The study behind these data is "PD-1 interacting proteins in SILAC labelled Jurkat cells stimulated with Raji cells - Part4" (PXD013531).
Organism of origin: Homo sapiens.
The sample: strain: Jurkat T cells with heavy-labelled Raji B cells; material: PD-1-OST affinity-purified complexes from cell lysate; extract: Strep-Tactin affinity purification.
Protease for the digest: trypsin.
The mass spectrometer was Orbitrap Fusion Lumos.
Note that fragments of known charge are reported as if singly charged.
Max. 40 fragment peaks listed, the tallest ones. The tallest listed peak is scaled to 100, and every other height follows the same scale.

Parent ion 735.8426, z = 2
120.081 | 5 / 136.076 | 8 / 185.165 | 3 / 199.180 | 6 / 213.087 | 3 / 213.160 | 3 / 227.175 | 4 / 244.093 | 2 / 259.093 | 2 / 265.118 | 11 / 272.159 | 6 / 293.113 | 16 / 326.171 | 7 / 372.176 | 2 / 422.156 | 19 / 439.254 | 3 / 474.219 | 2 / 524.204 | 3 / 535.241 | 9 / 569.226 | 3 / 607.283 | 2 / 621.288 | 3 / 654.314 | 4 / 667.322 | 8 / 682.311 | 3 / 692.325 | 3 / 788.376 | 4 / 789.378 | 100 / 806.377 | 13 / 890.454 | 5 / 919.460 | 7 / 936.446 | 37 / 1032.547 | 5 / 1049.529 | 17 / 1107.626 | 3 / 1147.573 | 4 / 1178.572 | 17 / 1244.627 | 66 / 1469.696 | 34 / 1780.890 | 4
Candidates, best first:
* YEELFPAFSDSR[Label:13C(6)15N(4)] (confidence 99%)
Modifications: a heavy SILAC label on R12; Bonds covered: 9 of 11; Protein: Alpha-soluble NSF attachment protein (NAPA, P54920); Protein positions: 228-239; Organism: Homo sapiens; Measured neutral mass: 1469.671 Da; Residues the ladder does not order: S9-D10, S11-R12
Peak labels:
- 120.081: Imm-F
- 136.076: Imm-Y
- 259.093: EE internal
- 265.118: a2
- 272.159: y2
- 293.113: b2
- 372.176: EEL internal
- 422.156: b3
- 474.219: y4
- 535.241: b4
- 621.288: y5
- 654.314: y11(2+)
- 682.311: b5
- 692.325: y6
- 789.378: y7
- 936.446: y8
- 1049.529: y9
- 1178.572: y10